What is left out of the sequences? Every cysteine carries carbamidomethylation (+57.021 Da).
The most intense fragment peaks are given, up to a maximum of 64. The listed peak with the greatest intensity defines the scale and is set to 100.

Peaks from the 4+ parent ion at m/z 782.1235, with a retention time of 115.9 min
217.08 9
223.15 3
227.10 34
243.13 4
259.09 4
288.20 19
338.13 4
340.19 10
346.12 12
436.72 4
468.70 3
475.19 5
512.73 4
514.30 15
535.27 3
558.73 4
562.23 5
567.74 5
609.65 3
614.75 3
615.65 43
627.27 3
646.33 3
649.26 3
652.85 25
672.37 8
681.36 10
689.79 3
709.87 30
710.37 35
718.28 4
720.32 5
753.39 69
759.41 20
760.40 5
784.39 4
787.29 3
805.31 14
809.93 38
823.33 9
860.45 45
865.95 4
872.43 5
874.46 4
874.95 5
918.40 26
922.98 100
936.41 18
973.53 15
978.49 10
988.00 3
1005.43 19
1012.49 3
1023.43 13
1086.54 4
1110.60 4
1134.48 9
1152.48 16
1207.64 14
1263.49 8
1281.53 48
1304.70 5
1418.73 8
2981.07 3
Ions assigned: 217.08: SE internal, 227.10: EP internal, 243.13: EL internal, 259.09: EE internal, 288.20: y2, 338.13: b3, 340.19: PEL internal, 346.12: SEE internal, 468.70: b9 2+, 475.19: b4, 514.30: y4, 562.23: b5, 567.74: b11-H2O 2+, 615.65: y18 3+, 649.26: b6, 652.85: y12 2+, 672.37: y6, 681.36: y13 2+, 689.79: b13 2+, 709.87: y14 2+, 710.37: y14 2+ 13C, 718.28: b7-H2O, 753.39: y15 2+, 759.41: y7, 805.31: b8-H2O, 809.93: y16 2+, 823.33: b8, 860.45: y8, 865.95: y17-NH3 2+, 874.46: y17 2+, 874.95: y17 2+ 13C, 918.40: b9-H2O, 922.98: y18 2+, 936.41: b9, 973.53: y9, 978.49: y19-H2O 2+, 1005.43: b10-H2O, 1023.43: b10, 1086.54: y21-H2O 2+, 1110.60: y10, 1134.48: b11-H2O, 1152.48: b11, 1207.64: y11, 1263.49: b12-H2O, 1281.53: b12, 1304.70: y12, 1418.73: y14
Best hit: SYSHSSSSLSEEPELSGGPPHITSSAPELR, 99%
Monoisotopic mass: 3124.4585 Da
Share of listed intensity explained: 93%
Backbone bonds with an ion: 23 of 29
Protein match: Extended synaptotagmin-1 (ESYT1, Q9BSJ8)
Protein's organism: Homo sapiens

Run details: The sample was taken from Homo sapiens. Sample details: material: peripheral blood mononuclear cell nuclear extract; treatment: none (nuclear proteome); extract: nuclear extract, FASP digest; method: label-free, SAX fractionation; fraction: SAX pH 5. Fragmentation mode: HCD.